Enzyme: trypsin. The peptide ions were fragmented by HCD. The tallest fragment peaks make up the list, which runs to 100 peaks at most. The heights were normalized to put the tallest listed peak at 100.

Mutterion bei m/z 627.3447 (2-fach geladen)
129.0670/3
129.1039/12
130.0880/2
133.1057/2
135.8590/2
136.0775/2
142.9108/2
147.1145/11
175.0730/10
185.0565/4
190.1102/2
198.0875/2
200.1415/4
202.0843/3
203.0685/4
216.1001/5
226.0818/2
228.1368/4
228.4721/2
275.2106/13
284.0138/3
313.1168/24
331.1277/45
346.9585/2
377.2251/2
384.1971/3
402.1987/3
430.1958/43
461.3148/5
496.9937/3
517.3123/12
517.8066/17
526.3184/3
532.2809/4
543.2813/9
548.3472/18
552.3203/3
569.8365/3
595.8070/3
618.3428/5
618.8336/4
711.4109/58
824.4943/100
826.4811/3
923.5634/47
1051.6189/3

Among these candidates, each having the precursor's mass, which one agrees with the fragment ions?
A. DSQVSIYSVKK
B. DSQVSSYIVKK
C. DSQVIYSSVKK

C
Ion types: b and y; matched: 11 for A, 10 for B and 14 for C.

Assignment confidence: high, 99%
Identified fragments: y1-H2O+ (129.1039), y1-NH3+ (130.0880), imm. Y (136.0775), y1+ (147.1145), a2+ (175.0730), b2-H2O+ (185.0565), int. SQ-H2O (198.0875), int. QV-CO (200.1415), b2+ (203.0685), int. SQ (216.1001), int. QV (228.1368), y2+ (275.2106), b3-H2O+ (313.1168), b3+ (331.1277), b4+ (430.1958), y4+ (461.3148), y9-H2O++ (517.3123), y9-NH3++ (517.8066), y9++ (526.3184), b5+ (543.2813), y5+ (548.3472), y10++ (569.8365), parent-H2O++ (618.3428), parent-NH3++ (618.8336), y6+ (711.4109), y7+ (824.4943), y8+ (923.5634), y9+ (1051.6189)